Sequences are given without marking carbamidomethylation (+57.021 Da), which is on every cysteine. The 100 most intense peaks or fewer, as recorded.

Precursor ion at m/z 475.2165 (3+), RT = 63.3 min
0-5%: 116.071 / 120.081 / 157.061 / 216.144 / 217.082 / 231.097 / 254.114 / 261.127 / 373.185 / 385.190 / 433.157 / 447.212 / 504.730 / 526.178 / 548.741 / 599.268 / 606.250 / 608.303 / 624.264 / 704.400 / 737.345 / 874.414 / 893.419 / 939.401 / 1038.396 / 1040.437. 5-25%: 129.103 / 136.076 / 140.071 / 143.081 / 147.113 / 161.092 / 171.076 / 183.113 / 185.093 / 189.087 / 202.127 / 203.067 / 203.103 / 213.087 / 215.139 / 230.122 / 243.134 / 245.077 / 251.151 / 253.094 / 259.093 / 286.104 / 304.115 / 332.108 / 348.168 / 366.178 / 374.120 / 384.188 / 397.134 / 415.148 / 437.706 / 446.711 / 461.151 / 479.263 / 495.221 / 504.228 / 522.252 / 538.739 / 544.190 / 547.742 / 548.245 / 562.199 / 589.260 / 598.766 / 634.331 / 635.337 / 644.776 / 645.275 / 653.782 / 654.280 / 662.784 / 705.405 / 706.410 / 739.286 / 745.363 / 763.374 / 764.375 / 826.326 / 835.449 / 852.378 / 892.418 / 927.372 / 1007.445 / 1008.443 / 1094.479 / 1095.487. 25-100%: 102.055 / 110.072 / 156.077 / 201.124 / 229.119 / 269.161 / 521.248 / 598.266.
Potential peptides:
1) VETSDEEIHDLH: confident
PTMs: none | Chemical formula: C59H90N16O25 | Theoretical neutral mass: 1422.6263 Da | Bond coverage: 11 of 11 | Protein: Epoxide hydrolase 1 (EPHX1, P07099) | Protein positions: 53-64 | Residues whose order the peaks leave open: none
Annotated peaks:
- imm(E), 102.06
- imm(H), 110.07
- y1, 156.08
- internal TS-CO, 161.09
- internal TS-H2O, 171.08
- internal TS, 189.09
- a2, 201.12
- a2 M+1, 202.13
- internal SD, 203.07
- internal ET-CO, 203.10
- internal ET-H2O, 213.09
- internal EI-CO, 215.14
- internal DE-CO, 217.08
- b2, 229.12
- b2 M+1, 230.12
- internal ET, 231.10
- internal EI, 243.13
- internal DE, 245.08
- y2-H2O, 251.15
- internal HD, 253.09
- internal EE, 259.09
- y4++, 261.13
- y2, 269.16
- internal TSD-H2O, 286.10
- internal TSD, 304.12
- internal SDE, 332.11
- y3-H2O, 366.18
- y6-H2O++, 373.19
- internal DEE, 374.12
- y3, 384.19
- y3 M+1, 385.19
- internal ETSD, 433.16
- y7-H2O++, 437.71
- y7++, 446.71
- y7++ M+1, 447.21
- internal SDEE, 461.15
- internal IHDL, 479.26
- y8-H2O++, 495.22
- y8++, 504.23
- y8++ M+1, 504.73
- y4, 521.25
- y4 M+1, 522.25
- y9-H2O++, 538.74
- y9++, 547.74
- y9++ M+1, 548.25
- y9++ M+2, 548.74
- y10-H2O++, 589.26
- y10++, 598.27
- y10++ M+1, 598.77
- y10++ M+2, 599.27
- y5, 634.33
- y5 M+1, 635.34
- y11-H2O++, 653.78
- y11-H2O++ M+1, 654.28
- y11++, 662.78
- y6-H2O, 745.36
- y6, 763.37
- y6 M+1, 764.38
- y7-H2O, 874.41
- y7, 892.42
- y7 M+1, 893.42
- y8, 1007.45
- y8 M+1, 1008.44
- y9, 1094.48
- y9 M+1, 1095.49

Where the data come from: This one is from Homo sapiens. Conditions of this sample: method: Q Exactive, LC-MS/MS. The data were collected using HCD fragmentation.